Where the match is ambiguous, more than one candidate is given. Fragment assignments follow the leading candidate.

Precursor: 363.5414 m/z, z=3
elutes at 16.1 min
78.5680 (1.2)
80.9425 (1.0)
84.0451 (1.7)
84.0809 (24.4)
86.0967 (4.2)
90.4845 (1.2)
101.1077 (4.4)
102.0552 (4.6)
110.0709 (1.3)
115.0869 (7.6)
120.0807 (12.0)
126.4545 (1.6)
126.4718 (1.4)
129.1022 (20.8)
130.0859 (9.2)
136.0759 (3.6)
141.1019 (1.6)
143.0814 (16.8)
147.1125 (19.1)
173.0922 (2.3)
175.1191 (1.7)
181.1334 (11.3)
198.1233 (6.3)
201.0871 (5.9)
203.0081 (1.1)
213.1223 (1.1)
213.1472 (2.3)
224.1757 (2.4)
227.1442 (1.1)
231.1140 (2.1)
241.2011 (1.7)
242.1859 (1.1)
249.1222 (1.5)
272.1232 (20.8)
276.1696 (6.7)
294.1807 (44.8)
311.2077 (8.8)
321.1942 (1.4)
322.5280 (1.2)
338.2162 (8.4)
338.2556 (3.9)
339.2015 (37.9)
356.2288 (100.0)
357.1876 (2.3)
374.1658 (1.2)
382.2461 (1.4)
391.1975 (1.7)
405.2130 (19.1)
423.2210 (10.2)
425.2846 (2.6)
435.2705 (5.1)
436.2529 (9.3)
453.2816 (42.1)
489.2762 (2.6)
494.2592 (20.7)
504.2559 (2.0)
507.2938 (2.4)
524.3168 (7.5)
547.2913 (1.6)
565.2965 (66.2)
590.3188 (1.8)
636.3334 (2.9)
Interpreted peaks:
147.1125	y1
294.1807	y2
423.2210	y3
494.2592	y4
565.2965	y5
636.3334	y6
242.1859	b2
356.2288	b3
453.2816	b4
227.1442	b4 2+
524.3168	b5
129.1022	y1-H2O
130.0859	y1-NH3
276.1696	y2-H2O
405.2130	y3-H2O
547.2913	y5-H2O
224.1757	b2-H2O
338.2162	b3-H2O
339.2015	b3-NH3
435.2705	b4-H2O
436.2529	b4-NH3
507.2938	b5-NH3
101.1077	a1
425.2846	a4
115.0869	internal-AA-CO
143.0814	internal-AA
173.0922	internal-AE-CO
201.0871	internal-AE
272.1232	internal-AAE
84.0451	immonium E-H2O
84.0809	immonium K-NH3
86.0967	immonium L/I
102.0552	immonium E
120.0807	immonium F
Plausible peptides:
* KLNPAAAEFK, probability 0.99
Molecular formula: C50H81N13O14
Intensity explained: 89%
Species: Sordaria macrospora
Precursor neutral mass: 1087.602 Da
Residues the ladder does not order: K1-L2

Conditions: Sampled organism(s): Sordaria macrospora. Sample details: strain: R19027 (wild type); genotype: wild type; genome: PRJNA391581; material: mycelium; time: 7 days; medium: BMM liquid medium; method: trypsin digestion, pH 8. Protease for the digest: trypsin.